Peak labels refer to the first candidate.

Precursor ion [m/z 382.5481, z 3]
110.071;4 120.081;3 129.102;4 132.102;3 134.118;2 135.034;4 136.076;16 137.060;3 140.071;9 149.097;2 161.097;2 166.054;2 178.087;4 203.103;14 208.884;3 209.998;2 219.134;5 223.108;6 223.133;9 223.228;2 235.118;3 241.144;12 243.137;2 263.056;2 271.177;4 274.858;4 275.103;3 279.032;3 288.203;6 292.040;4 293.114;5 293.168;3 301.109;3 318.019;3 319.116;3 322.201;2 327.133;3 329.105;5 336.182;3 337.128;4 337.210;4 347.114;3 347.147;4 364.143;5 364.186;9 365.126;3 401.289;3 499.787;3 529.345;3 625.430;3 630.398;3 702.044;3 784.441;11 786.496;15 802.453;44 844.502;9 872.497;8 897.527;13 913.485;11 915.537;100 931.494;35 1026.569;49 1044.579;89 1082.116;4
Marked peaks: 915.537 = y7+ | 1044.579 = y8+ | 1026.569 = y8-H2O+ | 786.496 = y6+ | 203.103 = a2+ | 897.527 = y7-H2O+ | 288.203 = y2+ | 271.177 = y2-NH3+ | 401.289 = y3+ | 630.398 = y5+ | 529.345 = y4+ | 132.102 = y1+
Peptide: TEERTQLRL (prob. 0.99)
Mods: none; Molecular formula: C47H84N16O17; Mass error: +2.1 ppm; Share of listed intensity explained: 50%; Taxon: Homo sapiens; Neutral mass: 1144.622 Da; Order not fixed by the main ion series: none

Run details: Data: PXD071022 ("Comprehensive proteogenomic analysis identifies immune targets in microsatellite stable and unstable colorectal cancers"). Biological source: Homo sapiens. Sample conditions: material: primary tumor tissue (colon); clinical group: colorectal adenocarcinoma; extract: HLA class I peptides (W6/32 immunoprecipitation). Enzyme field: none; sample not digested. These spectra were measured on Orbitrap Ascend.